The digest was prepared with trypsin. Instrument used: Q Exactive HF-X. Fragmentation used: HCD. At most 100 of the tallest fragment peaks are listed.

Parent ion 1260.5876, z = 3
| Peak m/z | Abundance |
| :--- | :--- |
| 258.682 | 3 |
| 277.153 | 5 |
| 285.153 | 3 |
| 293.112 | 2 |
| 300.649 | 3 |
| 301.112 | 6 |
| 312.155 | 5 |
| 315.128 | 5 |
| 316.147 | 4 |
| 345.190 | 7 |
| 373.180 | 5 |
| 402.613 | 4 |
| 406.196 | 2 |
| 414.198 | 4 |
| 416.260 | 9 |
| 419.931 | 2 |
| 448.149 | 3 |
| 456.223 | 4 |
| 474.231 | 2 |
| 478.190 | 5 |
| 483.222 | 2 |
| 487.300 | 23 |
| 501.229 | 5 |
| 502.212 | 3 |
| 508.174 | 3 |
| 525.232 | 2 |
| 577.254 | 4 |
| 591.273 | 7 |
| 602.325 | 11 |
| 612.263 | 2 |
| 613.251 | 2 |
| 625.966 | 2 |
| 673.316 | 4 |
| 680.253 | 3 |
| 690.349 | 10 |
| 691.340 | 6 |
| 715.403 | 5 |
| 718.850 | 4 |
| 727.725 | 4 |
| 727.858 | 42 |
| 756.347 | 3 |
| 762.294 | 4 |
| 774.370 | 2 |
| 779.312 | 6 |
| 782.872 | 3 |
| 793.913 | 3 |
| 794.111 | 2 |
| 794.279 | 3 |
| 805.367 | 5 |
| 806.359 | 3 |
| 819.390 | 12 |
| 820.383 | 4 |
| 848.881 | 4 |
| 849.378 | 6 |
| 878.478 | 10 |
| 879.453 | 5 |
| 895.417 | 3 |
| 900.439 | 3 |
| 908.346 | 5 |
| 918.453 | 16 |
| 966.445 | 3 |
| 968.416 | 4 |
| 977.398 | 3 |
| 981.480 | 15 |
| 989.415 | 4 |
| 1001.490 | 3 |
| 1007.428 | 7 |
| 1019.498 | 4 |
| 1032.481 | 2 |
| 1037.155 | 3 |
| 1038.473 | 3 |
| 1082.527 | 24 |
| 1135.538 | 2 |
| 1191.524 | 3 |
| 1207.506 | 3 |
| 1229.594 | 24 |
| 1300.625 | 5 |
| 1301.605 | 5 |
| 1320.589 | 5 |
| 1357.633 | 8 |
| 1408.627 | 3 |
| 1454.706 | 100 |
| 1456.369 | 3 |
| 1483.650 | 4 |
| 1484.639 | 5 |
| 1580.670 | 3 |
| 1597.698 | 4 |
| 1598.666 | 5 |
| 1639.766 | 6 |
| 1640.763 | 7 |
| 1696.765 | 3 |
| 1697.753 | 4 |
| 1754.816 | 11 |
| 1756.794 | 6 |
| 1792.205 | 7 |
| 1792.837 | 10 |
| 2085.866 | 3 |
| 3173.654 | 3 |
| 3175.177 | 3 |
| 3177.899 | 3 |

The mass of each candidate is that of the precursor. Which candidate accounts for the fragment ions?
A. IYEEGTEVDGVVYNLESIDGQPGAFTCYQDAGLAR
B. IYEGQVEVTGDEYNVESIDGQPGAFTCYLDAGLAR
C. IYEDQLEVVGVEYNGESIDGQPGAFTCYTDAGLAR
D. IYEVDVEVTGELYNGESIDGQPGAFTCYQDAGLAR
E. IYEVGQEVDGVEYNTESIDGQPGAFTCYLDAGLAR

Choose B, IYEGQVEVTGDEYNVESIDGQPGAFTCYLDAGLAR. Counting the matched b and y ions gives 5 for A, 26 for B, 6 for C, 5 for D and 21 for E.

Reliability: 0.99
Peaks accounted for:
  1454.706 y14
  727.858 y14^2
  1229.594 y11
  1082.527 y10
  487.300 y5
  918.453 b8
  981.480 y9
  819.390 b7
  1754.816 y17
  602.325 y6
  690.349 b6
  878.478 y8
  416.260 y4
  1357.633 y13
  1640.763 y16 isotope
  591.273 b5
  1639.766 y16
  301.112 internal DGQ
  1320.589 b12
  478.190 internal YEGQ
  315.128 internal EGQ
  1300.625 y12
  277.153 b2
  715.403 y7
  414.198 internal EGQV
  820.383 y16^2
  1483.650 b13
  316.147 internal VES
  1019.498 b9
  673.316 b6-NH3
  1597.698 b14
  718.850 y14-H2O^2
  1001.490 b9-H2O
  1696.765 b15
  1580.670 b14-NH3
  782.872 y15-H2O^2
  285.153 internal GQV
  900.439 b8-H2O
  293.112 internal YE
  474.231 internal PGAFT
  406.196 b3